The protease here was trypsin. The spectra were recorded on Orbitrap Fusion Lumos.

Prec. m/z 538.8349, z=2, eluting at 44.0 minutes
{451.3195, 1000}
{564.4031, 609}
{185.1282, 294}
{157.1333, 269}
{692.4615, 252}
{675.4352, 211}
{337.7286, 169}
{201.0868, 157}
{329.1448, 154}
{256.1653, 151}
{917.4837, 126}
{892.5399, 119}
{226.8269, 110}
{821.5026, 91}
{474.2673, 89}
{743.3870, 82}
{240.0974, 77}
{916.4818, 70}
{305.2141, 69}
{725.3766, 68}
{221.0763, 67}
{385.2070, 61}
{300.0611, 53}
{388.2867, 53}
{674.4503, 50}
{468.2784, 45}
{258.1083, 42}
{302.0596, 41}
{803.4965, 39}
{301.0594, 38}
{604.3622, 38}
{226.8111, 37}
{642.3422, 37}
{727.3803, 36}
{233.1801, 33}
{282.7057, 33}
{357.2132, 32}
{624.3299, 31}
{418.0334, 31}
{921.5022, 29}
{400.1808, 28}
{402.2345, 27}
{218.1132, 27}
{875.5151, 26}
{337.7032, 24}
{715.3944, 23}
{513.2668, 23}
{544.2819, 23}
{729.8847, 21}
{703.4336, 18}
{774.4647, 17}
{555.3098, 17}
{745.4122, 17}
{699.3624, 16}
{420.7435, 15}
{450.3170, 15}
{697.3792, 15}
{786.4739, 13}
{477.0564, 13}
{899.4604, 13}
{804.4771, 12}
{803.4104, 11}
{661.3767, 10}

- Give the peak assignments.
  451.3195 [y1] | 564.4031 [y2] | 692.4615 [y3] | 821.5026 [y4] | 892.5399 [y5] | 185.1282 [b2] | 256.1653 [b3] | 385.2070 [b4] | 513.2668 [b5] | 674.4503 [y3-H2O] | 675.4352 [y3-NH3] | 803.4965 [y4-H2O] | 804.4771 [y4-NH3] | 875.5151 [y5-NH3] | 157.1333 [a2] | 357.2132 [a4] | 201.0868 [internal AE] | 240.0974 [internal EQ-H2O] | 258.1083 [internal EQ] | 329.1448 [internal AEQ] | 305.2141 [intact tag]

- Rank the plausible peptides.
  AIAEQLK(+304.21) 0.98

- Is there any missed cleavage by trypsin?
  The peptide contains none.

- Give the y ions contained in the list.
  y1, y2, y3, y4 and y5.

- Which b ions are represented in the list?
  b2, b3, b4 and b5.

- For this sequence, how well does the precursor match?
  The calculated value is m/z 538.8354, and the resulting error is -0.9 ppm.